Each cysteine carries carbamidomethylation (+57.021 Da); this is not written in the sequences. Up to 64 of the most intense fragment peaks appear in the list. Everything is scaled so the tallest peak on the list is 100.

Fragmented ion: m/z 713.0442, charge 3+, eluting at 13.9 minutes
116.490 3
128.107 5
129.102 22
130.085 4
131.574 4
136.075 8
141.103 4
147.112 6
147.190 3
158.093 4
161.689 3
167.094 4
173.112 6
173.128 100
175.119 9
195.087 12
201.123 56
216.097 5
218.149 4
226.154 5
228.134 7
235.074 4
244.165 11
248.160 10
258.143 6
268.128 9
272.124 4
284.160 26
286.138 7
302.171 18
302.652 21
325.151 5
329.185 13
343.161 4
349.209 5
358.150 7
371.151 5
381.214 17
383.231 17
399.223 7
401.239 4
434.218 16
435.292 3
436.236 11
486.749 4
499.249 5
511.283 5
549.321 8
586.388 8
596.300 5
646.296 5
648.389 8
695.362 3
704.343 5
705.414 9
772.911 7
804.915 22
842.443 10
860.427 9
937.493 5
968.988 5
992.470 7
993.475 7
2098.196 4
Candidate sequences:
1. TVTVQPASDKEM(+15.99)SVVLSTTK, 0.99
Formula: C90H157N23O34S
Monoisotopic mass: 2136.0984 Da
Protein match: Ribosomal eL28/Mak16 domain-containing protein (LOC100839094, I1HQT2)
Location: 56-75
Neutral mass: 2136.111 Da
Order not shown by the fragments: T1-V2, P6-V14
Assigned peaks:
116.490 3 ?
128.107 5 ?
129.102 22 y(1)-18
130.085 4 y(1)-17
131.574 4 ?
136.075 8 ?
141.103 4 ?
147.112 6 y(1)
147.190 3 ?
158.093 4 ?
161.689 3 ?
167.094 4 ?
173.112 6 ?
173.128 100 a(2)
175.119 9 ?
195.087 12 ?
201.123 56 b(2)
216.097 5 ?
218.149 4 ?
226.154 5 ?
228.134 7 int. VQ
235.074 4 int. M(+15.99)S
244.165 11 ?
248.160 10 y(2)
258.143 6 int. KE
268.128 9 ?
272.124 4 ?
284.160 26 b(3)-18
286.138 7 ?
302.171 18 b(3)
302.652 21 ?
325.151 5 ?
329.185 13 ?
343.161 4 ?
349.209 5 y(3)
358.150 7 ?
371.151 5 ?
381.214 17 ?
383.231 17 b(4)-18
399.223 7 ?
401.239 4 b(4)
434.218 16 ?
435.292 3 ?
436.236 11 y(4)
486.749 4 ?
499.249 5 int. PASDK
511.283 5 b(5)-18
549.321 8 y(5)
586.388 8 ?
596.300 5 ?
646.296 5 ?
648.389 8 y(6)
695.362 3 ?
704.343 5 ?
705.414 9 ?
772.911 7 y(15)-64^2
804.915 22 y(15)^2
842.443 10 b(16)-18^2
860.427 9 y(16)-17^2
937.493 5 ?
968.988 5 y(18)^2
992.470 7 ?
993.475 7 ?
2098.196 4 ?

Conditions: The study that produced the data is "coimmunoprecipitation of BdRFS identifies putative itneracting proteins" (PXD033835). In terms of species, the sample is from Brachypodium distachyon. Recorded for this sample: material: leaf; health: healthy; extract: co-immunoprecipitation eluate, in-gel trypsin digest. Digestion: trypsin. Spectra were acquired by HCD fragmentation; the instrument was Q Exactive HF.